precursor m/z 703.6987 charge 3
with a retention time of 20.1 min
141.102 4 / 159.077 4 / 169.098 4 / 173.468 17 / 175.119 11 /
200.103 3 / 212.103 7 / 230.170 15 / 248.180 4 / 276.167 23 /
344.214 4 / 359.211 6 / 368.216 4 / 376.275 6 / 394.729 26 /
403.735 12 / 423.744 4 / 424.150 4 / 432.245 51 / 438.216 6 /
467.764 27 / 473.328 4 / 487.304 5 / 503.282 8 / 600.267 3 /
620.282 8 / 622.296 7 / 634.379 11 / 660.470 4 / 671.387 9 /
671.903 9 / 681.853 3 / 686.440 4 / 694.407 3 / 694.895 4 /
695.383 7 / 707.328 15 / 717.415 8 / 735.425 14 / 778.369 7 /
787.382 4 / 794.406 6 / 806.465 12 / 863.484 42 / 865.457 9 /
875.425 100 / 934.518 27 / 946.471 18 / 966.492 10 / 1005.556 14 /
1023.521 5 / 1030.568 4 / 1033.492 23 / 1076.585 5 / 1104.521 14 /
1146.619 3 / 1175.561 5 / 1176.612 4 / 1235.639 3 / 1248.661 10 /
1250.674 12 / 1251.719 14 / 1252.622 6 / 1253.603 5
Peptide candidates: {"[TMT6plex]-SLGFTAGAAASAPASAASDTR": "firm"}
Precursor error: +2.0 ppm
Explained intensity: 53%
Protein match: SRCR domain-containing protein (CHLRE_05g240700v5, A0A2K3DT68)
Taxon: Chlamydomonas reinhardtii
Observed mass: 2108.074 Da
Identified fragments:
int(AP-CO) 141.102
int(AS) 159.077
int(AP) 169.098
y1+ 175.119
int(AGA) 200.103
tag ion 230.170
y2+ 276.167
y9++ 438.216
b3+ 487.304
b4+ 634.379
y7+ 707.328
b5-H2O+ 717.415
b5+ 735.425
y8+ 778.369
b6+ 806.465
b7+ 863.484
y9+ 875.425
b8+ 934.518
y10+ 946.471
b9+ 1005.556
y11+ 1033.492
b10+ 1076.585
y12+ 1104.521
y13+ 1175.561

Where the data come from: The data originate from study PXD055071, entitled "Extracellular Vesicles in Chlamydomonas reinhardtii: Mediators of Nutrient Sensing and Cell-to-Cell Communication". Organism(s): Chlamydomonas reinhardtii. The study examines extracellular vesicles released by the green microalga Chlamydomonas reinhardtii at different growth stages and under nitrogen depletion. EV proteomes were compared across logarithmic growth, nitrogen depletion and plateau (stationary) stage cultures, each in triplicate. Digestion protease: trypsin. The instrument in this experiment was Orbitrap Fusion; ions were fragmented by HCD.